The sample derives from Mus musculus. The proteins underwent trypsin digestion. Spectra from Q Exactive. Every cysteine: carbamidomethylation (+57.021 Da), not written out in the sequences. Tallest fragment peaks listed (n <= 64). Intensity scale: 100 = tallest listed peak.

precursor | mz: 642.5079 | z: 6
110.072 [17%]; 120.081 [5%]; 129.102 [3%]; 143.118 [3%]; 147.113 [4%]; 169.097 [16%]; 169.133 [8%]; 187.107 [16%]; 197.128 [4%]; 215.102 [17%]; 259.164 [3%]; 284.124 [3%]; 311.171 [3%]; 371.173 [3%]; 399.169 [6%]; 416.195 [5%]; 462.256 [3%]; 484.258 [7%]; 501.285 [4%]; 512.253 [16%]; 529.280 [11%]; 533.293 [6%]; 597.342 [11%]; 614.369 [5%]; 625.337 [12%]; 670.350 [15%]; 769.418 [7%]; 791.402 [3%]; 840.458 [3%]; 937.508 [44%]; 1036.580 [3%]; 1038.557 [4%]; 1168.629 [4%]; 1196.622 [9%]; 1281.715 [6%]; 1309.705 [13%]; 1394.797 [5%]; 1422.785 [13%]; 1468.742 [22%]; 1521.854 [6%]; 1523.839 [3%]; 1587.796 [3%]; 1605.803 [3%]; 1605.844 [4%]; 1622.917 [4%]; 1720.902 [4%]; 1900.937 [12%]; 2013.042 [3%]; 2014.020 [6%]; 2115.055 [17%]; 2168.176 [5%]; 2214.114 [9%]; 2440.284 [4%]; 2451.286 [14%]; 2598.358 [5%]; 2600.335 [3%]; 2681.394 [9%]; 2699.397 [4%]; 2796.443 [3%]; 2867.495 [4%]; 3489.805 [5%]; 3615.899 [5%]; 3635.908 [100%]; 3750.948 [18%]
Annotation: 147.11 y1 +K, 462.26 y4 +SLD, 533.29 y5 +A, 670.35 y6 +H, 769.42 y7 +V, 840.46 y8 +A, 937.51 y9 +P, 1038.56 y10 +T, 1468.74 y14, 1605.80 y15 +H, 1900.94 y18 +ASH, 2014.02 y19 +L, 2115.06 y20 +T, 2214.11 y21 +V, 2440.28 y23 +LL, 2600.34 y24 +C, 3635.91 y33, 3750.95 y34 +D, 215.10 b2 +VD, 129.10 y1-H2O, 1587.80 y15-H2O, 187.11 a2, 169.10 PA internal, 169.13 PV-CO internal, 197.13 PV internal, 284.12 PAD internal, 311.17 PVN internal, 110.07 imm H, 120.08 imm F
Peptide candidates:
  VDPVNFKLLSHCLLVTLASHHPADFTPAVHASLDK | high
Mods: only the fixed ones
Mass error: +0.0 ppm
Backbone bonds with an ion: 18 of 34
Precursor neutral mass: 3849.004 Da